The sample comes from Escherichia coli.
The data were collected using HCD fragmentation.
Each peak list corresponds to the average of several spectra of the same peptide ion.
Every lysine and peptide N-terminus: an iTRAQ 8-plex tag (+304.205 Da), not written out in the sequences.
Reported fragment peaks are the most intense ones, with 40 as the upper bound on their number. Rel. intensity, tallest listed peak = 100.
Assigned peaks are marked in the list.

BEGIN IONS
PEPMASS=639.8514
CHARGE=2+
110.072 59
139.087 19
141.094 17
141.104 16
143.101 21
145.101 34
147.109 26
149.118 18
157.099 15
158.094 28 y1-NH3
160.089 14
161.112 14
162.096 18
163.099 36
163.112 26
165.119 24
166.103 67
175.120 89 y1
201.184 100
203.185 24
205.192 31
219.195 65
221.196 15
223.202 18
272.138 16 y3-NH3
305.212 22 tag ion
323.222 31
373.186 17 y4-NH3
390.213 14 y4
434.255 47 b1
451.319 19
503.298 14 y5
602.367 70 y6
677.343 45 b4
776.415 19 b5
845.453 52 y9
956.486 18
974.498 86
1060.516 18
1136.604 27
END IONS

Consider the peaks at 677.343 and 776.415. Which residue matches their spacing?
Spacing 99.072 -> valine (V), residue mass 99.068.

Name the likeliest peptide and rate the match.
* EGADVLTGGR [almost certain]

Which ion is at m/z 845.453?
Peak m/z 845.453 -> y9: the last 9 residues (GADVLTGGR), charge 1+.

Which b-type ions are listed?
b1, b4 and b5.

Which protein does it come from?
Aldehyde dehydrogenase B (aldB, P37685), residues 368 to 377.

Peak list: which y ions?
y1, y4, y5, y6 and y9.